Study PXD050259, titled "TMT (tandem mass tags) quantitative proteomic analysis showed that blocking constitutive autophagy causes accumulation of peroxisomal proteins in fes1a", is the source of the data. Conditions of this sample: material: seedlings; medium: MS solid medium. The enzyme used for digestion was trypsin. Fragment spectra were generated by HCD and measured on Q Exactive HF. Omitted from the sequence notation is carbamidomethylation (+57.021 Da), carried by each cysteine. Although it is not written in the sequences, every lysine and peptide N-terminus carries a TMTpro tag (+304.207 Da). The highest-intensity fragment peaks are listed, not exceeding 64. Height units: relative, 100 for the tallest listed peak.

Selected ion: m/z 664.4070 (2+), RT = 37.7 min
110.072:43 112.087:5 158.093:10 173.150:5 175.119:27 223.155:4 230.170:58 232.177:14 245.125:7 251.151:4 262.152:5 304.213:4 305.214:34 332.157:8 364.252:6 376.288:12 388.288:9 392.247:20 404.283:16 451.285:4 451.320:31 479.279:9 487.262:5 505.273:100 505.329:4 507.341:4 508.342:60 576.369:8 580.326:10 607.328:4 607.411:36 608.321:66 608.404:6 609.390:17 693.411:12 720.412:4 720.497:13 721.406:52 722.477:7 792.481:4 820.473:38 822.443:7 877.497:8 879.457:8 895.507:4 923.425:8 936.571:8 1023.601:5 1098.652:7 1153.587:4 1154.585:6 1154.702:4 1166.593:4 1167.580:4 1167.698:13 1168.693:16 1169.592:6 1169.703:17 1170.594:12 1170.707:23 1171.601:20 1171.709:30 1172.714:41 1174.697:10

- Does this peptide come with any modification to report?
  No, none.

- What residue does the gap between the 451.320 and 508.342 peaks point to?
  A difference of 57.022 is observed; it matches glycine (G), residue mass 57.021.

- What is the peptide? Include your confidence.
  SSEIVGK
How sure: 99%

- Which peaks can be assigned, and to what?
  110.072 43 ?
112.087 5 ?
158.093 10 ?
173.150 5 ?
175.119 27 ?
223.155 4 ?
230.170 58 ?
232.177 14 ?
245.125 7 ?
251.151 4 ?
262.152 5 ?
304.213 4 ?
305.214 34 intact tag
332.157 8 ?
364.252 6 a1
376.288 12 ?
388.288 9 ?
392.247 20 b1
404.283 16 ?
451.285 4 a2
451.320 31 y1
479.279 9 b2
487.262 5 ?
505.273 100 ?
505.329 4 ?
507.341 4 ?
508.342 60 y2
576.369 8 ?
580.326 10 a3
607.328 4 ?
607.411 36 y3
608.321 66 b3
608.404 6 ?
609.390 17 ?
693.411 12 a4
720.412 4 ?
720.497 13 y4
721.406 52 b4
722.477 7 ?
792.481 4 a5
820.473 38 b5
822.443 7 ?
877.497 8 b6
879.457 8 ?
895.507 4 ?
923.425 8 ?
936.571 8 y6
1023.601 5 ?
1098.652 7 ?
1153.587 4 ?
1154.585 6 ?
1154.702 4 ?
1166.593 4 ?
1167.580 4 ?
1167.698 13 ?
1168.693 16 ?
1169.592 6 ?
1169.703 17 ?
1170.594 12 ?
1170.707 23 ?
1171.601 20 ?
1171.709 30 ?
1172.714 41 ?
1174.697 10 ?

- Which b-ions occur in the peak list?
  b1, b2, b3, b4, b5 and b6.